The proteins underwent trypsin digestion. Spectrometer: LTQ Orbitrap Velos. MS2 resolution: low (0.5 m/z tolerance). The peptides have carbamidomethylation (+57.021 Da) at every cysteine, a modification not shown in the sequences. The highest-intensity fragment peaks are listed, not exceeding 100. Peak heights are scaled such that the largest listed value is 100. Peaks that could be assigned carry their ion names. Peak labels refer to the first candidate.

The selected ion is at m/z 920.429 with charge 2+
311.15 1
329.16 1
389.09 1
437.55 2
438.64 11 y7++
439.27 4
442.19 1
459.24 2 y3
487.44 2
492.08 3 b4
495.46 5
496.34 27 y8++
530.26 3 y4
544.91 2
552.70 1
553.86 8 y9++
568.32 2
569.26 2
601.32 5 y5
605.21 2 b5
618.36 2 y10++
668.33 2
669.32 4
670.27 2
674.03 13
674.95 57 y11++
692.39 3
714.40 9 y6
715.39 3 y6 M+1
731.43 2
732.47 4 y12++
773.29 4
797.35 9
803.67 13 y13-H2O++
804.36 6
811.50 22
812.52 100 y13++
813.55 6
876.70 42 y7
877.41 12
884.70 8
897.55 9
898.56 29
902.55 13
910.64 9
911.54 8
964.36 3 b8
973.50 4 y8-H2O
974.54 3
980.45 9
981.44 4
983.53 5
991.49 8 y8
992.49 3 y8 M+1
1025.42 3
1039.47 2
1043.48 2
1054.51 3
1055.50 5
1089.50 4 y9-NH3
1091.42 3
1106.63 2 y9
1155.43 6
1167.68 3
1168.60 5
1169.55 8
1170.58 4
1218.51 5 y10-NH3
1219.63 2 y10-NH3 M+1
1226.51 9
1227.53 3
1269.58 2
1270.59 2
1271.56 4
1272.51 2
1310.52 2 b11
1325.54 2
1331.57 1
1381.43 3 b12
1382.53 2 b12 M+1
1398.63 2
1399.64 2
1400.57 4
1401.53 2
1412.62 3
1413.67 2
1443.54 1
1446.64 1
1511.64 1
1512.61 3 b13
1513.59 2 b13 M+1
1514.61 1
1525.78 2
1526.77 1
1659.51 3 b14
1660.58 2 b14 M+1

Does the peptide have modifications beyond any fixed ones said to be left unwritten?
Yes, this peptide has a heavy SILAC label on R9 and a heavy SILAC label on R15.

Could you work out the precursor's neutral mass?
It is 1838.843 Da, since (m/z − 1.00728) × 2 gives that value.

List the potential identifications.
1) TDCDIEDDR[+6.0201]LAAMFR[+6.0201] (prob. 0.90)

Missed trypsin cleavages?
No, none.